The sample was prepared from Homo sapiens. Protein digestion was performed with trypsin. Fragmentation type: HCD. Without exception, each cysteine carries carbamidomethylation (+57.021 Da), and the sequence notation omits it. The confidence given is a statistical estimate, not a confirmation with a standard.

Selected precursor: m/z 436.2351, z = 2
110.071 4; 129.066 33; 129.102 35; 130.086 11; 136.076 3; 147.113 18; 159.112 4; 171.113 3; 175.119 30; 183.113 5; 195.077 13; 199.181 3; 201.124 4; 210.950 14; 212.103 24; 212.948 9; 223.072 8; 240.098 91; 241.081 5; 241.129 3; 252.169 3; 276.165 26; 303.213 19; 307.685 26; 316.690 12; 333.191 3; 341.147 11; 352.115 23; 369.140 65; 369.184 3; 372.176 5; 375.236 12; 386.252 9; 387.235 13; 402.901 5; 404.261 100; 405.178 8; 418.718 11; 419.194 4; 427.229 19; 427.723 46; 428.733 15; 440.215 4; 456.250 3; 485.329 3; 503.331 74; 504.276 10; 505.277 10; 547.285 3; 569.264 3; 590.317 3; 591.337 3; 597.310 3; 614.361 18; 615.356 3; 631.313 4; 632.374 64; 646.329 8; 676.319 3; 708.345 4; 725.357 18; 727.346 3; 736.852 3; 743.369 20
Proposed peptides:
1. [-17.0265]-QQEVTRK | secure
Modifications: cyclisation to pyroglutamate on the N-terminus | Elemental formula: C36H62N12O13 | Theoretical neutral mass: 870.4559 Da | Error: -0.3 ppm | Matched intensity: 70% | From protein: Nuclear distribution protein nudE-like 1 (NDEL1, Q9GZM8) | Protein positions: 187-193 | Neutral mass: 870.456 Da | Order not fixed by the main ion series: Q1-Q2
Assigned peaks: y1-H2O = 129.102 | y1-NH3 = 130.086 | y1 = 147.113 | internal VT-H2O = 183.113 | internal VT = 201.124 | a2 = 212.103 | b2-NH3 = 223.072 | b2 = 240.098 | y4^2 = 252.169 | y2 = 303.213 | y5-H2O^2 = 307.685 | y5^2 = 316.690 | a3 = 341.147 | b3-NH3 = 352.115 | b3 = 369.140 | y3-H2O = 386.252 | y3-NH3 = 387.235 | y3 = 404.261 | parent-H2O^2 = 427.229 | parent-NH3^2 = 427.723 | y4 = 503.331 | y5-H2O = 614.361 | y5 = 632.374 | b6 = 725.357